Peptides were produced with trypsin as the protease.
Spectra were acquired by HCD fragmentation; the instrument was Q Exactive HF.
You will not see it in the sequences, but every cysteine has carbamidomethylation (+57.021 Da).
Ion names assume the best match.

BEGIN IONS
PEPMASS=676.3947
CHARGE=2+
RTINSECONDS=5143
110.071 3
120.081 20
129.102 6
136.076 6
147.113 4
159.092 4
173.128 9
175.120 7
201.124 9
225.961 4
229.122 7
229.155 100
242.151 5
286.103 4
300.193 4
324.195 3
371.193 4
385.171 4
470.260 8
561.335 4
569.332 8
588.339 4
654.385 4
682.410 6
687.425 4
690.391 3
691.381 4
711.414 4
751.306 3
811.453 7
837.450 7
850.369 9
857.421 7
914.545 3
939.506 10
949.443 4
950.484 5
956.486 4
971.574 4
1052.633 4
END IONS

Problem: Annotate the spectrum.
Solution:
y2: 229.155
y3: 300.193
b2: 229.122
b4: 470.260
b5: 569.332
b6: 682.410
b7: 811.453
b8: 939.506
b3-H2O: 324.195
a2: 201.124
internal LQ: 242.151
internal LEQ: 371.193

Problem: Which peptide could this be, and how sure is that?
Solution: EVLQVLEQLAPL - confident, 99%